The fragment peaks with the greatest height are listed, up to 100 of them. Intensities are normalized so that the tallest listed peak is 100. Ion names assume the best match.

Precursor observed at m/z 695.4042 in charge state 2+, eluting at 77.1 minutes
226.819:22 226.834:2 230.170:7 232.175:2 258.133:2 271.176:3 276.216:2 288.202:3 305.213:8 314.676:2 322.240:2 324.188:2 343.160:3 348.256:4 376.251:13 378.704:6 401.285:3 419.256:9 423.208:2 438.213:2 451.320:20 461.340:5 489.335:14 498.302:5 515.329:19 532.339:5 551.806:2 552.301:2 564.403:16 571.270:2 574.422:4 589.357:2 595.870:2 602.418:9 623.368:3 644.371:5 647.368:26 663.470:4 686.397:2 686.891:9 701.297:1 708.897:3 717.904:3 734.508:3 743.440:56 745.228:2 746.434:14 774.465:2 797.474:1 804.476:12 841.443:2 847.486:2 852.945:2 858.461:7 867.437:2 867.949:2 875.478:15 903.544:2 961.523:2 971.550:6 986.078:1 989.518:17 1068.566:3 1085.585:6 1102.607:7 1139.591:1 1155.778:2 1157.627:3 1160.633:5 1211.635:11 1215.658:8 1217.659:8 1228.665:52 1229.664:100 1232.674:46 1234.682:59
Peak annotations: 288.202 y2 +LR; 401.285 y3 +L; 515.329 y4 +N; 644.371 y5 +E; 743.440 y6 +V; 858.461 y7 +D; 971.550 y8 +L; 419.256 b1 +[TMTpro]-N; 532.339 b2 +L; 647.368 b3 +D; 746.434 b4 +V; 875.478 b5 +E; 989.518 b6 +N; 1102.607 b7 +L; 271.176 y2-NH3; 498.302 y4-NH3; 841.443 y7-NH3; 1085.585 b7-NH3; 847.486 a5; 961.523 a6; 686.397 precursor-H2O²⁺; 686.891 precursor-NH3²⁺; 343.160 int(VEN); 305.213 cleaved tag
Suggested sequence: [TMTpro]-NLDVENLLR
Reliability: 0.99
Close rivals: none found
Modifications: a TMTpro tag on the N-terminus; Chemical formula: C54[13C]7H105N15[15N]2O19; Theoretical neutral mass: 1388.7948 Da; Explained intensity: 32%; Bonds covered: 7 of 8; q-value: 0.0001; From protein: histidine kinase (Bd1335, Q6MNC4); Protein positions: 207-215; Order not fixed by the main ion series: L8-R9

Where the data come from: Sampled organism(s): Bdellovibrio bacteriovorus HD100. Recorded for this sample: strain: HD100 and K-12 MG1655; material: cell pellet; genotype: wild type; medium: Ca/HEPES buffer. The peptides come from proteins digested with trypsin. The data come from Orbitrap Fusion Lumos.